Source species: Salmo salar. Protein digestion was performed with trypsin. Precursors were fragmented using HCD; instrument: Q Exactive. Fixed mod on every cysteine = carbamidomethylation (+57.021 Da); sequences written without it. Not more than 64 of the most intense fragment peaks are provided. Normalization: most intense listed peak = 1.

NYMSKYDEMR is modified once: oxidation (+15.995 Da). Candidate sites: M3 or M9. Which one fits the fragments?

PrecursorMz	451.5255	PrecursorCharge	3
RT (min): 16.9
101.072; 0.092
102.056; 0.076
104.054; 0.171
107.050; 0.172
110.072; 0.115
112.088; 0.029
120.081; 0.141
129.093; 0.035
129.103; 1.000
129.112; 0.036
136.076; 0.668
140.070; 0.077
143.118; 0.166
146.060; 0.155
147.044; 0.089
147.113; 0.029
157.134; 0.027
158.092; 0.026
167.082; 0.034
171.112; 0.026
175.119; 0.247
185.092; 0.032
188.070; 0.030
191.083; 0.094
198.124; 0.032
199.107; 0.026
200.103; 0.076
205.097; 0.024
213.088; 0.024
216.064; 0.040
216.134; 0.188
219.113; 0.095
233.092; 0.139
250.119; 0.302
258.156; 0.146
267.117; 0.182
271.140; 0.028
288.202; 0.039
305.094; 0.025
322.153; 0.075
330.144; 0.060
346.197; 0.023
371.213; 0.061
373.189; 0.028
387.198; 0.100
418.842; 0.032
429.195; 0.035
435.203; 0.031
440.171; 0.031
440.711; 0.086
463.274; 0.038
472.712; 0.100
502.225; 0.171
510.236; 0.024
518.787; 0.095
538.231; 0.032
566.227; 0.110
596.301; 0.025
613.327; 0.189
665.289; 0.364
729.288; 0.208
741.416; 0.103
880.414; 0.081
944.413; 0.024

Agreement with y7^2 at 472.712, y4 at 566.227 and y5 at 729.288 is found for M9 but not for M3. So it is M9: NYMSKYDEM(+15.99)R.

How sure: firm, 99%
Peak identities: imm. E 102.056, imm. M 104.054, imm. R-17 112.088, imm. R 129.112, imm. Y 136.076, y1-17 158.092, y1 175.119, a2 250.119, y2-64 258.156, y2 322.153, y3-64 387.198, y6^2 429.195, y7-64^2 440.711, y7^2 472.712, y4-64 502.225, internal YMSK 510.236, y8^2 538.231, y4 566.227, y5-64 665.289, y5 729.288, y7-64 880.414, y7 944.413